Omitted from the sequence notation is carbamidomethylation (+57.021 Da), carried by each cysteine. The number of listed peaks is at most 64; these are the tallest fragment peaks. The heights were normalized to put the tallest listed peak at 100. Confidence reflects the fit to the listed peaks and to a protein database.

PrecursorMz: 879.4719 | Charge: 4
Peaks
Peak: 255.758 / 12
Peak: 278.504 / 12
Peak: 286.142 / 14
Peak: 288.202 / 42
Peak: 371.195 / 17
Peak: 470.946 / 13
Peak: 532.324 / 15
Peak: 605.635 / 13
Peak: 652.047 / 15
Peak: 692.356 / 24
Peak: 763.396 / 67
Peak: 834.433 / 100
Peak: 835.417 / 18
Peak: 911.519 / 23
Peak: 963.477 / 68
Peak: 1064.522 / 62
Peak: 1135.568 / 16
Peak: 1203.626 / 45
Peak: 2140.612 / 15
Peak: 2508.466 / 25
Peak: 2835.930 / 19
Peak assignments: 286.142 = b3; 288.202 = y2; 371.195 = internal-EQI; 532.324 = y4; 692.356 = y5; 763.396 = y6; 834.433 = y7; 911.519 = b9; 963.477 = y8; 1064.522 = y9; 1135.568 = y10; 1203.626 = b11
First choice: VADLAAKEIYEPLAVKEQIINAATEAACMILR (90%)
Modifications: only the fixed ones; Mass error: +0.3 ppm; Bond coverage: 11 of 31; Source protein: Archaeal thermosome (ths4, A0A060HLU1); Protein's organism: Nitrososphaera viennensis; Neutral mass: 3513.858 Da; Order not fixed by the main ion series: V1-D3, L4-I9, Y10-E11, P12-A22, M29-I30, L31-R32

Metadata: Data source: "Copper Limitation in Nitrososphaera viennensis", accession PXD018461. This sample is of Nitrososphaera viennensis EN76 origin. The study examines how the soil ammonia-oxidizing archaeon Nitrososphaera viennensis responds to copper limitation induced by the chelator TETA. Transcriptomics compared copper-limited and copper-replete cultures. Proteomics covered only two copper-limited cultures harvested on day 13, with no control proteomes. Experimental condition: strain: EN76; material: cells; treatment: copper limitation (TETA chelator); time: 13 days; extract: TRIzol protein extract. The peptides result from digestion with trypsin. Mass spectrometer used: Q Exactive Plus. Processing: isotope clusters collapsed and converted to charge 1; other peaks left as measured.